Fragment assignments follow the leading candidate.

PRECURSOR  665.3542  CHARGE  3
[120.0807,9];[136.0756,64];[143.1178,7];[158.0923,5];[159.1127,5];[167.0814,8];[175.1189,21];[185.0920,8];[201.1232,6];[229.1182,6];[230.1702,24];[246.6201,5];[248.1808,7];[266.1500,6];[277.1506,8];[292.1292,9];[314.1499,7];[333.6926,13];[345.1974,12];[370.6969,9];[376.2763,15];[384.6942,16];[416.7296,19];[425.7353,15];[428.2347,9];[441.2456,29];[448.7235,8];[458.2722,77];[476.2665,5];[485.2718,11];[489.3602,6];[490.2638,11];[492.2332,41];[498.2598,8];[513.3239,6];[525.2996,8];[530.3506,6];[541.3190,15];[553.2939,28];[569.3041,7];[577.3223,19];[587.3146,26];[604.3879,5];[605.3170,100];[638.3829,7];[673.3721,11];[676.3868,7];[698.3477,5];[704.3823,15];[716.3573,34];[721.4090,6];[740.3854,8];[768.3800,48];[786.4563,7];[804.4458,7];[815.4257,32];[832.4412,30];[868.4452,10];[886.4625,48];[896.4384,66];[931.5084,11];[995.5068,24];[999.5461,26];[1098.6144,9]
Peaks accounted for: 175.1189 is y1 | 458.2722 is y4 | 587.3146 is y5 | 716.3573 is y6 | 815.4257 is y7 | 886.4625 is y8 | 999.5461 is y9 | 1098.6144 is y10 | 345.1974 is b1 | 492.2332 is b2 | 605.3170 is b3 | 768.3800 is b4 | 896.4384 is b5 | 995.5068 is b6 | 158.0923 is y1-17 | 441.2456 is y4-17 | 569.3041 is y5-18 | 698.3477 is y6-18 | 868.4452 is y8-18 | 428.2347 is b2-64 | 541.3190 is b3-64 | 704.3823 is b4-64 | 832.4412 is b5-64 | 931.5084 is b6-64 | 577.3223 is a3 | 740.3854 is a4 | 167.0814 is int PS-18 | 185.0920 is int PS | 201.1232 is int VE-28 | 229.1182 is int VE | 292.1292 is int YQ | 136.0756 is imm(Y) | 230.1702 is intact tag
ID: [+229.1629]-DM[+15.9949]LYQVLAVEEPSVR (99%)
Modifications: a TMT 6/10/11-plex tag on the N-terminus and oxidation on M2
Elemental formula: C85[13C]4H145N20[15N]O28S
Monoisotopic mass: 1993.0393 Da
Intensity explained: 75%
Bonds covered: 12 of 14
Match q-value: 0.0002
Residues the ladder does not order: P12-V14

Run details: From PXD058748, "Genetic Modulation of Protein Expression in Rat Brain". The sample is from Rattus norvegicus. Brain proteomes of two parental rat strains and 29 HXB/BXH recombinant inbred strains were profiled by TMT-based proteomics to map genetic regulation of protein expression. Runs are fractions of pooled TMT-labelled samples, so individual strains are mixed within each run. Proteins were cut into peptides with trypsin. Which instrument and fragmentation? Orbitrap Fusion and HCD.